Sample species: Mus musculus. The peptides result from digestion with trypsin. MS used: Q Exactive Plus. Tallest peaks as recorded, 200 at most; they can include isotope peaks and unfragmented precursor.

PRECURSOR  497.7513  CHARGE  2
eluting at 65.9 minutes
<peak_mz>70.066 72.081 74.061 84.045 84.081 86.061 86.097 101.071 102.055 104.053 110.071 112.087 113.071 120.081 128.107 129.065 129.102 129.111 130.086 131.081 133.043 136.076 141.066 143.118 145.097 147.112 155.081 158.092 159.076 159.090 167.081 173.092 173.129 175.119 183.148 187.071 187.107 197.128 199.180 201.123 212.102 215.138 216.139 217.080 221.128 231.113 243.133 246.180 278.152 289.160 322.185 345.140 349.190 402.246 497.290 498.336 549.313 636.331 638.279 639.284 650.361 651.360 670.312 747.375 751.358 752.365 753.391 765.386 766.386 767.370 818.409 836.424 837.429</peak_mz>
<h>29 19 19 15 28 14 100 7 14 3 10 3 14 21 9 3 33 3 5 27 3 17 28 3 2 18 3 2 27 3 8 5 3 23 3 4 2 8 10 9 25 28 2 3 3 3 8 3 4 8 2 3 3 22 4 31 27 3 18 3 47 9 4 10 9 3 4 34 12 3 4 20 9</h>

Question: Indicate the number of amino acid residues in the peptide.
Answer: Residue count: 9.

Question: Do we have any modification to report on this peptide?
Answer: Negative.

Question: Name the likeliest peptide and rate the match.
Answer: GTADTFLNR (prob. 0.99)

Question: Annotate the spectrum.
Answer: L/I immonium at 86.097, y5 at 650.361, y6 at 765.386, b2-H2O at 141.066, y4 at 549.313, b2 at 159.076, a2 at 131.081, b3-H2O at 212.102, y1 at 175.119, y3 at 402.246, F immonium at 120.081, y7 at 836.424, T immonium at 74.061, y6 13C at 766.386, y6-H2O at 747.375, y5 13C at 651.360, y7 13C at 837.429, y2 at 289.160, TA internal at 173.092, AD internal at 187.071, y7-H2O at 818.409, R-NH3 immonium at 112.087, TA-H2O internal at 155.081, b4 at 345.140, DT internal at 217.080, y1-NH3 at 158.092, TA-CO internal at 145.097

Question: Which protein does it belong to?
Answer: Phosphatidylserine lipase ABHD16A (Abhd16a, Q9Z1Q2), residues 191 to 199.

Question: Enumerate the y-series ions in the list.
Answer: y1, y2, y3, y4, y5, y6 and y7.

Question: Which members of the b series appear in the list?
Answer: b2 and b4.